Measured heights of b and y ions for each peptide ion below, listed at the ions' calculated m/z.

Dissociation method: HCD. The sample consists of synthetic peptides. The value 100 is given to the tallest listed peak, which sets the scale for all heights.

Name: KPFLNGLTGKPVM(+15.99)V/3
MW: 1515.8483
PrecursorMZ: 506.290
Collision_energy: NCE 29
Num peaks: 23
118.086 32 y1
226.155 8 b2
265.122 15 y2
300.679 4 b5++
329.190 8 b6++
373.223 5 b3
374.207 8 y7++
385.732 1 b7++
436.255 10 b8++
461.243 36 y4
486.307 9 b4
528.814 2 b10++
577.340 4 b11++
589.338 5 y5
600.350 7 b5
626.874 25 b12++
646.359 37 y6
657.372 100 b6
700.392 18 b13++
747.407 70 y7
770.456 32 b7
871.504 3 b8
928.525 2 b9

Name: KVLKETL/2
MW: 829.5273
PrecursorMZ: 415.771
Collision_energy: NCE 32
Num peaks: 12
132.102 55 y1
228.171 10 b2
233.150 41 y2
341.255 34 b3
350.224 14 b6++
362.192 10 y3
469.350 7 b4
490.287 79 y4
598.392 10 b5
603.371 100 y5
699.440 14 b6
702.440 59 y6

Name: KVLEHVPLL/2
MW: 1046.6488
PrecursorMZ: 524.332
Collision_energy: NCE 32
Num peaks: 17
132.102 7 y1
228.171 4 b2
245.186 18 y2
304.182 8 b5++
341.255 3 b3
342.239 76 y3
353.716 15 b6++
402.242 36 b7++
441.307 6 y4
458.784 21 b8++
470.297 5 b4
607.356 34 b5
706.425 100 b6
803.477 3 b7
820.493 5 y7
916.561 6 b8
919.561 2 y8

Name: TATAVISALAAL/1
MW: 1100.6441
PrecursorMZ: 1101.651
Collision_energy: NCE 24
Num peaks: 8
444.245 32 b5
557.329 18 b6
644.361 26 b7
658.413 24 y7
715.398 76 b8
828.483 61 b9
899.520 100 b10
970.557 93 b11

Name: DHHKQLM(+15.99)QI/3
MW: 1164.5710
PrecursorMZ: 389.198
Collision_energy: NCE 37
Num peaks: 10
132.102 19 y1
195.580 4 b3++
253.093 100 b2
259.627 5 b4++
323.656 16 b5++
380.198 8 b6++
390.152 24 b3
518.247 6 b4
646.306 8 b5
759.390 5 b6

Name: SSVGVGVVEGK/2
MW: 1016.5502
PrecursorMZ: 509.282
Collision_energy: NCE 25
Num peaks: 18
175.071 18 b2
204.134 8 y2
274.140 6 b3
331.161 16 b4
333.177 8 y3
344.205 3 y7++
422.250 26 y9++
430.230 10 b5
432.245 11 y4
465.766 2 y10++
487.251 1 b6
531.314 5 y5
586.320 2 b7
588.335 76 y6
687.404 19 y7
744.425 100 y8
843.493 25 y9
930.525 1 y10

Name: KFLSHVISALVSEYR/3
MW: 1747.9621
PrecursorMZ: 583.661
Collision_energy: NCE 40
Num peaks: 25
175.119 63 y1
276.171 6 b2
307.176 42 b5++
327.166 3 y5++
338.182 100 y2
356.711 22 b6++
389.255 3 b3
413.253 5 b7++
456.769 11 b8++
467.225 16 y3
476.287 8 b4
492.287 6 b9++
554.257 93 y4
613.346 90 b5
653.325 79 y5
712.414 34 b6
766.409 41 y6
825.498 4 b7
837.446 35 y7
912.530 3 b8
924.479 95 y8
983.567 11 b9
1037.563 49 y9
1096.651 4 b10
1136.631 14 y10

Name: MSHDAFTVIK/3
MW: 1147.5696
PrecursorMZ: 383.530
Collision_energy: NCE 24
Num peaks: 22
147.113 55 y1
180.136 5 y3++
219.080 2 b2
230.660 8 y4++
236.086 9 b4++
260.197 59 y2
271.605 6 b5++
304.194 4 y5++
356.139 3 b3
359.265 33 y3
395.663 4 b7++
460.313 75 y4
465.756 19 y8++
471.166 17 b4
509.272 100 y9++
542.203 38 b5
607.381 23 y5
678.419 10 y6
689.271 17 b6
790.319 6 b7
793.445 33 y7
889.387 2 b8

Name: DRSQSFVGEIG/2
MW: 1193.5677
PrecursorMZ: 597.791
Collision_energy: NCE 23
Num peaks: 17
189.123 46 y2
272.135 2 b2
318.166 2 y3
361.167 2 b6++
375.187 7 y4
410.701 9 b7++
439.212 10 b8++
474.256 4 y5
487.226 4 b4
503.733 42 b9++
540.278 1 y10++
560.275 15 b10++
574.258 4 b5
721.326 14 b6
820.395 37 b7
877.416 11 b8
1006.459 100 b9